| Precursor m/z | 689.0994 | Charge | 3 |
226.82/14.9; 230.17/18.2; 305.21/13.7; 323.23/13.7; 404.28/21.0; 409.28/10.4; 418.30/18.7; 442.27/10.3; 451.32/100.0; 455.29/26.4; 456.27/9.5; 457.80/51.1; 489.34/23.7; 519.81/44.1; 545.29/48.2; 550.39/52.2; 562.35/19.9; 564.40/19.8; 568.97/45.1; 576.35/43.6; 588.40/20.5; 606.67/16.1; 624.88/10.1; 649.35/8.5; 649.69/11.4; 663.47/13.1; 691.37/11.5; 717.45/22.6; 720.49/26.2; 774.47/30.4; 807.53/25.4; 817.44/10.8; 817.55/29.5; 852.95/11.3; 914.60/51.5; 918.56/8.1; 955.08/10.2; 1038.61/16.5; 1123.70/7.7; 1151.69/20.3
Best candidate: [+304.2071]-K[+304.2071]GDELPPGVIK[+304.2071] [near certain, 99%]
Molecular formula: C76[13C]21H164N16[15N]6O25
Calculated monoisotopic mass: 2064.2765 Da
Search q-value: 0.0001
Protein match: DNA-directed RNA polymerase subunit beta (rpoB, Q6MJ09)
Protein positions: 1079-1089
Species: Bdellovibrio bacteriovorus
Neutral mass: 2064.276 Da
Residues the ladder does not order: K1-D3
Fragment annotation:
305.21 → tag ion
409.28 → y5(2+)
451.32 → y1
455.29 → b3(2+)
457.80 → y6(2+)
519.81 → b4(2+)
564.40 → y2
576.35 → b5(2+)
624.88 → b6(2+)
663.47 → y3
720.49 → y4
817.55 → y5
914.60 → y6
1038.61 → b4
1123.70 → a5
1151.69 → b5

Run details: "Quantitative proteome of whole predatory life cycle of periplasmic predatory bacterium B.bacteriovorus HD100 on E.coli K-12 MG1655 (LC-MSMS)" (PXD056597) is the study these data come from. The sample was obtained from Bdellovibrio bacteriovorus HD100. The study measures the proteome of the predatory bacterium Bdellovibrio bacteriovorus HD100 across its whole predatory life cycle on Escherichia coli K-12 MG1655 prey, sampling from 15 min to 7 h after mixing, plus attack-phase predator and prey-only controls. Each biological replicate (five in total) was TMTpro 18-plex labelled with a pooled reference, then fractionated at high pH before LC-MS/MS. The sample: strain: HD100 and K-12 MG1655; material: cell pellet; genotype: wild type; medium: Ca/HEPES buffer. Proteolysis was carried out with trypsin. The instrument in this experiment was Orbitrap Fusion Lumos.